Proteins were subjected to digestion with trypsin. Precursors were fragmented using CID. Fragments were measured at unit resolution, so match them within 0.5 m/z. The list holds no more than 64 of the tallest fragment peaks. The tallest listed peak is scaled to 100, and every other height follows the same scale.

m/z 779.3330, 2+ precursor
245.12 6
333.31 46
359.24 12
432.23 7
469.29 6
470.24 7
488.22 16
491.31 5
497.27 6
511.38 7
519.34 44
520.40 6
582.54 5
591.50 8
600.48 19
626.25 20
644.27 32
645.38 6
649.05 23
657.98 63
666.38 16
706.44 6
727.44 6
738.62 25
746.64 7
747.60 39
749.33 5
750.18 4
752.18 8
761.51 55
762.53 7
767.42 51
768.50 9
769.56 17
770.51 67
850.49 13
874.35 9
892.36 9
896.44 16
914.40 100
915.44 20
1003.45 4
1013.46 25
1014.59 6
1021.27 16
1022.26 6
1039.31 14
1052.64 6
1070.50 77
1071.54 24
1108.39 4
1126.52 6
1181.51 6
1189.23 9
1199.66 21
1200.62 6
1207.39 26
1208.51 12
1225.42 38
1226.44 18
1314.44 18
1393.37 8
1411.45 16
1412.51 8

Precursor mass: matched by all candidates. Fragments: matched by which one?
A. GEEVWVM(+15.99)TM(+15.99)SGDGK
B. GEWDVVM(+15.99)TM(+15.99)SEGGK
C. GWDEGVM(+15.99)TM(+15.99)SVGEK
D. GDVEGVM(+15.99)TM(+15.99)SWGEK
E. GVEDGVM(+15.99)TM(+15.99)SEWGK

Option C, GWDEGVM(+15.99)TM(+15.99)SVGEK.

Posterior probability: 99%
Peak identities: 333.31 is y3, 359.24 is b3, 432.23 is y4, 470.24 is b4-H2O, 488.22 is b4, 519.34 is y5, 520.40 is y5 isotope, 600.48 is y11++, 626.25 is b6-H2O, 644.27 is b6, 645.38 is b6 isotope, 657.98 is y12++, 666.38 is y6, 749.33 is y7-H2O, 767.42 is y7, 768.50 is y7 isotope, 770.51 is precursor-H2O++, 874.35 is b8-H2O, 892.36 is b8, 896.44 is y8-H2O, 914.40 is y8, 915.44 is y8 isotope, 1013.46 is y9, 1014.59 is y9 isotope, 1021.27 is b9-H2O, 1022.26 is b9-H2O isotope, 1039.31 is b9, 1052.64 is y10-H2O, 1070.50 is y10, 1071.54 is y10 isotope, 1108.39 is b10-H2O, 1126.52 is b10, 1181.51 is y11-H2O, 1199.66 is y11, 1200.62 is y11 isotope, 1207.39 is b11-H2O, 1208.51 is b11-H2O isotope, 1225.42 is b11, 1226.44 is b11 isotope, 1314.44 is y12, 1393.37 is b13-H2O, 1411.45 is b13, 1412.51 is b13 isotope